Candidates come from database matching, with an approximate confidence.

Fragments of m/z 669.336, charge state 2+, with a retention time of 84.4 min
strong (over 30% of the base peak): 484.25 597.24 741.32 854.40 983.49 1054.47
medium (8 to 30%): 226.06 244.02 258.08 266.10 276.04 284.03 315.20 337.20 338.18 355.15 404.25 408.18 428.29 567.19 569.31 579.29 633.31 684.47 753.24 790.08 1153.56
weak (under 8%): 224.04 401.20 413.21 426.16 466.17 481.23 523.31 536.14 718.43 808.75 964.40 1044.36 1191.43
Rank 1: SPVAELSSYQEK
Confidence in the match: 0.99
Modified residues: none
Explained intensity: 77%
Bonds covered: 10 of 11
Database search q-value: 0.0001
Neutral mass: 1336.657 Da
Residues whose order the peaks leave open: S1-P2
Ions assigned: y2 (276.04); y3 (404.25); y4 (567.19); y6 (741.32); y7 (854.40); y8 (983.49); y9 (1054.47); y10 (1153.56); b3 (284.03); b4 (355.15); b5 (484.25); b6 (597.24); b7 (684.47); b11 (1191.43); y2-H2O (258.08); b3-H2O (266.10); b4-H2O (337.20); b4-NH3 (338.18); b5-H2O (466.17); b6-H2O (579.29); b8-H2O (753.24); b10-H2O (1044.36); a6 (569.31)

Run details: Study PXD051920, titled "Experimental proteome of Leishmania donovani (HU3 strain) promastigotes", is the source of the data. Biological source: Leishmania donovani. Conditions of this sample: strain: HU3; material: promastigote cells; time: mid-logarithmic growth phase; medium: RPMI with 10% fetal bovine serum and hemin. The enzyme used for digestion was trypsin. Measured on LTQ Orbitrap Velos. Low-resolution MS/MS; allow 0.5 m/z on fragment masses.